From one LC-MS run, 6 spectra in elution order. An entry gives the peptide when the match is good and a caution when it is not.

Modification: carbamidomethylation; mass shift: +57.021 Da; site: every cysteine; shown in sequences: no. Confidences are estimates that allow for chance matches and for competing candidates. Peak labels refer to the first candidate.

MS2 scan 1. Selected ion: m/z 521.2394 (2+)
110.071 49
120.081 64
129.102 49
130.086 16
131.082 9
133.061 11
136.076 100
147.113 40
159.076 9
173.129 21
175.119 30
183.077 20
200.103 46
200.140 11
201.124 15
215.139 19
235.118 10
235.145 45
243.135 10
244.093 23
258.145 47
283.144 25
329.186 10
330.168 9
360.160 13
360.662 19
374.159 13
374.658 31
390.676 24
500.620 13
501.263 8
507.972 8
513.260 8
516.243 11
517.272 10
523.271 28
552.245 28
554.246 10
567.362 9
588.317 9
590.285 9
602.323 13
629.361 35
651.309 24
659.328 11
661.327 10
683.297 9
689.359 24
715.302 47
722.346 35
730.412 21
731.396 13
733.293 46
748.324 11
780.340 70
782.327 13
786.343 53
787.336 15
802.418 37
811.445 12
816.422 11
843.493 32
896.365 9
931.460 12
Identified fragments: -
Top candidate: no reliable match

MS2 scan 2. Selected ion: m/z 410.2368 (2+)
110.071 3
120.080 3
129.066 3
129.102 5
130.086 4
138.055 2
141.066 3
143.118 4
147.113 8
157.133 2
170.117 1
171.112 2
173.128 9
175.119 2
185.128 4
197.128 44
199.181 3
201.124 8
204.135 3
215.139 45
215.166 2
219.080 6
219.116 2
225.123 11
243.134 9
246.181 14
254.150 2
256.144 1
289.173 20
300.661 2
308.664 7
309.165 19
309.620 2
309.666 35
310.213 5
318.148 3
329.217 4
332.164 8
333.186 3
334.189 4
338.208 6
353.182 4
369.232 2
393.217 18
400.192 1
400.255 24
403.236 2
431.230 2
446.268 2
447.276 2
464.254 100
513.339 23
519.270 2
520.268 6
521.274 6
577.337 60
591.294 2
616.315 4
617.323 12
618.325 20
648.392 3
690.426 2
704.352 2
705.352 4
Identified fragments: 147.113 y1 +K; 246.181 y2 +V; 393.217 y3 +M(ox); 464.254 y4 +A; 577.337 y5 +I; 289.173 y5²⁺; 690.426 y6 +L; 243.134 b2 +EL; 129.102 y1-H2O; 130.086 y1-NH3; 329.217 y3-CH4SO; 400.255 y4-CH4SO; 513.339 y5-CH4SO; 225.123 b2-H2O; 338.208 b3-H2O; 215.139 a2; 157.133 IA-CO internal; 185.128 IA internal; 219.080 AM(ox) internal; 318.148 AM(ox)V internal; 332.164 IAM(ox) internal; 431.230 IAM(ox)V internal
Top candidate: ELIAM(ox)VK
Estimated confidence: 0.98
Other contenders: -

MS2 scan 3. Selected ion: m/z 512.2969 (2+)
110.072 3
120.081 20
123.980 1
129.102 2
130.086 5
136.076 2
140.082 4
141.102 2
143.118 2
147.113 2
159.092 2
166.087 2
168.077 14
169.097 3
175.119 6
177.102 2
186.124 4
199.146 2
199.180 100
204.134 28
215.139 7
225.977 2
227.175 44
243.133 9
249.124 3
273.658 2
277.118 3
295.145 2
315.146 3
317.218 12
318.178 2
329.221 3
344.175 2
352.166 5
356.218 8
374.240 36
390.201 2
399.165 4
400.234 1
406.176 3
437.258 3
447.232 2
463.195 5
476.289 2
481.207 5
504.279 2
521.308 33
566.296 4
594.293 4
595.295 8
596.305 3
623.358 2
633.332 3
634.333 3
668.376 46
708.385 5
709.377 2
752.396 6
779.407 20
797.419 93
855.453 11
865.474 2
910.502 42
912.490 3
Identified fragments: -
Top candidate: not identified

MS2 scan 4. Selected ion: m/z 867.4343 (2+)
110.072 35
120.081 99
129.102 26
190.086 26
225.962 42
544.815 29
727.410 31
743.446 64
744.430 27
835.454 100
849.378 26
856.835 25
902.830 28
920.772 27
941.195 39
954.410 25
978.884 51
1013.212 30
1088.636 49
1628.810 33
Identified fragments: -
Top candidate: not identified

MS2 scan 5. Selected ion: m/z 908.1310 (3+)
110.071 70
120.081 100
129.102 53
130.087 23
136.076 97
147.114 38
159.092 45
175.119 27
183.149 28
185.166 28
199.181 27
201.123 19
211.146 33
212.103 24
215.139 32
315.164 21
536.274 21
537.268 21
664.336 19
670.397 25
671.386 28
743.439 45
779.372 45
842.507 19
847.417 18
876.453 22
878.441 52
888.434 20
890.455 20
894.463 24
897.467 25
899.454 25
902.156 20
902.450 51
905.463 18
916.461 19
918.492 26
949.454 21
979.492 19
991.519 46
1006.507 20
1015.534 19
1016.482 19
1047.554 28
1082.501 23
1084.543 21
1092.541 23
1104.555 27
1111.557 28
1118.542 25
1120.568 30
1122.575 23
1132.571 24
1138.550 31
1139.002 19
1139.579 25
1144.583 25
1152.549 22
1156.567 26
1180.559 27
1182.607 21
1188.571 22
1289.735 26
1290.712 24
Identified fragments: -
Top candidate: no confident match

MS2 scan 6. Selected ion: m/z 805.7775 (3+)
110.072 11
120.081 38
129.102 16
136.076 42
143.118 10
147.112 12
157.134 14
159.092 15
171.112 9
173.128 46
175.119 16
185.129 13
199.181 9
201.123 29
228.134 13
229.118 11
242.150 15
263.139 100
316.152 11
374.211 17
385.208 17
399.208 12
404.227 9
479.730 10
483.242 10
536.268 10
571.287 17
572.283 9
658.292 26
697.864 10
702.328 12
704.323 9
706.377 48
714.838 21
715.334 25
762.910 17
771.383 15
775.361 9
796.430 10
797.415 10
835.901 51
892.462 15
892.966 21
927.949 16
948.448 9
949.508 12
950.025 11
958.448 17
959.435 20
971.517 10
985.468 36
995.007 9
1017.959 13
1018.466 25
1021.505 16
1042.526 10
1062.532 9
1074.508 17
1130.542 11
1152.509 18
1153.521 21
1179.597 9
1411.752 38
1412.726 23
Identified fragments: 175.119 y1 +R; 399.208 y3 +SH; 1411.752 y12; 706.377 y12²⁺; 762.910 y13²⁺ +L; 892.966 y15²⁺ +M(ox)L; 949.508 y16²⁺ +L; 185.129 b2 +AL; 697.864 y12-NH3²⁺; 157.134 a2; 374.211 LLM(ox) internal; 110.072 Imm-H; 120.081 Imm-F; 136.076 Imm-Y
Top candidate: ALYGLLM(ox)LLPQSQAFQLLSHR
Estimated confidence: 0.75
Other contenders: -

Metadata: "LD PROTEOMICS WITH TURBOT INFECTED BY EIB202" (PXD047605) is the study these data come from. In terms of species, the sample is from Scophthalmus maximus. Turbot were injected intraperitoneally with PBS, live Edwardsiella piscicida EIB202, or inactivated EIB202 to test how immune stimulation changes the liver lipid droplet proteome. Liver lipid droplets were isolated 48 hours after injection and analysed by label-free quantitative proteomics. Enzymatic digestion was performed using trypsin. Instrument used: Q Exactive HF. Fragmentation used: HCD.